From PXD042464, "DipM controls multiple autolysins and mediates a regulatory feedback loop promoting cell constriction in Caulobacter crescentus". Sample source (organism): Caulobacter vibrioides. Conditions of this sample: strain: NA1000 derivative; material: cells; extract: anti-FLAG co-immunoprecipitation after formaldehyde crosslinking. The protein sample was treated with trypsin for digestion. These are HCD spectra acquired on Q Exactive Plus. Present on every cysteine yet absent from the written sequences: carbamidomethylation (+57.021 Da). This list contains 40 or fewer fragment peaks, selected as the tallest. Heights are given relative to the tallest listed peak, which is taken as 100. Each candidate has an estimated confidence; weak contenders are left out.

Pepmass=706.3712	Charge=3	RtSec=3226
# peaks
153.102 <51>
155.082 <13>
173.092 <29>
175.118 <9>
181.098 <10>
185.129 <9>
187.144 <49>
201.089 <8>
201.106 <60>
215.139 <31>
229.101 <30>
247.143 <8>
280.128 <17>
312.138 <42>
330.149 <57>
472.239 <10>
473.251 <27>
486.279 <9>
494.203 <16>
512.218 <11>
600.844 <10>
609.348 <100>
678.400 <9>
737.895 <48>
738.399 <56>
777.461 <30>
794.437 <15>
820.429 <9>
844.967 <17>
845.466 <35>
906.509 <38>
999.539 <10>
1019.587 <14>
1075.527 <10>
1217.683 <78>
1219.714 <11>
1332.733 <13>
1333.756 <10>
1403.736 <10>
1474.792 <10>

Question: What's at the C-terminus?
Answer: K, that is, lysine.

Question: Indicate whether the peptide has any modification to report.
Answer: No, there is none to report.

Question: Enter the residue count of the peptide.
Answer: 19 residues.

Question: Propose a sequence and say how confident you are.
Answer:
1) EAPMTIAADPTLEVVRFEK, probability 99%

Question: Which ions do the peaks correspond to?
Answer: 173.092 a2; 185.129 internal-IA; 187.144 internal-TI-CO; 201.089 b2; 201.106 internal-PM-CO; 215.139 internal-TI; 229.101 internal-PM; 280.128 b3-H2O; 312.138 internal-PMT-H2O; 330.149 internal-PMT; 512.218 b5-H2O; 600.844 y10-NH3++; 609.348 y10++; 678.400 y5; 737.895 y13++; 738.399 y13++ 13C; 777.461 y6; 794.437 y14++; 844.967 y15++; 906.509 y7; 1019.587 y8; 1217.683 y10; 1332.733 y11; 1403.736 y12; 1474.792 y13

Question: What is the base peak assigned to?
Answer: m/z 609.348: y10++, the last 10 residues (PTLEVVRFEK), charge 2+.

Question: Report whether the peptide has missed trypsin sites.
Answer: Total missed: 1 (after R16).

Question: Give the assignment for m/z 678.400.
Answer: The peak at m/z 678.400 comes from y5, that is, the last 5 residues (VRFEK), charge 1+.

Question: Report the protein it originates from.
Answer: M61 glycyl aminopeptidase (CCNA_02622, A0A0H3CCL1), residues 575 to 593.